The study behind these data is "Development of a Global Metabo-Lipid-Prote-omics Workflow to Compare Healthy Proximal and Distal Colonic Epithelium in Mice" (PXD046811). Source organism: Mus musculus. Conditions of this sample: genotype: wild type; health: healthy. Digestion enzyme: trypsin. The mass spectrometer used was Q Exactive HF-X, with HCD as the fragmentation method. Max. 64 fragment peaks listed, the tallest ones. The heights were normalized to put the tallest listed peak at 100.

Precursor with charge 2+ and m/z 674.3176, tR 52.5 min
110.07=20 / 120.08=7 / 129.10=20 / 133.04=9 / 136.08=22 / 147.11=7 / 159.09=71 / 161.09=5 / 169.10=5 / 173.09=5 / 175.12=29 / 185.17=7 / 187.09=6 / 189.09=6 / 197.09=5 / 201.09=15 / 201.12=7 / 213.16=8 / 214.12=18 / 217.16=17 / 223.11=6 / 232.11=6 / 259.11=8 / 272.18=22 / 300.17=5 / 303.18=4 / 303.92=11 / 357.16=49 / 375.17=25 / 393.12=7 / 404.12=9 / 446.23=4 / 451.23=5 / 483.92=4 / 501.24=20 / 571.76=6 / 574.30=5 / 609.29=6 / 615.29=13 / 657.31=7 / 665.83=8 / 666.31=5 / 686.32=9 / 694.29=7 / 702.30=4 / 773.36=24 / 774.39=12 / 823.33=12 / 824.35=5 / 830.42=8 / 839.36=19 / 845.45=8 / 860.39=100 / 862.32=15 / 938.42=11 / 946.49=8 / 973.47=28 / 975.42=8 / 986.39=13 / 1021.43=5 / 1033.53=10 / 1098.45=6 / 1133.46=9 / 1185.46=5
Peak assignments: 175.12 (y1 +R); 501.24 (y4 +PND); 615.29 (y5 +N); 686.32 (y6 +A); 773.36 (y7 +S); 860.39 (y8 +S); 973.47 (y9 +I); 189.09 (b2 +ST); 375.17 (b3 +W); 571.76 (y10-NH3++); 357.16 (b3-H2O); 161.09 (a2); 201.12 (IS internal); 272.18 (WI-CO internal); 300.17 (WI internal); 159.09 (imm(W))
Candidates:
* STWISSANPNDR - 99%
Calculated mass: 1346.6215 Da
Precursor mass error: -0.6 ppm
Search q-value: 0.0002
From protein: Neuropilin-2 (Nrp2, O35375)
Position in protein: 667-678
Organism: Mus musculus
Further peaks fit a co-eluting peptide: EALSTATVQAAER (2+, m/z 673.85): 201.09 (b2); 574.30 (y5); 845.45 (y8); 946.49 (y9); 1033.53 (y10)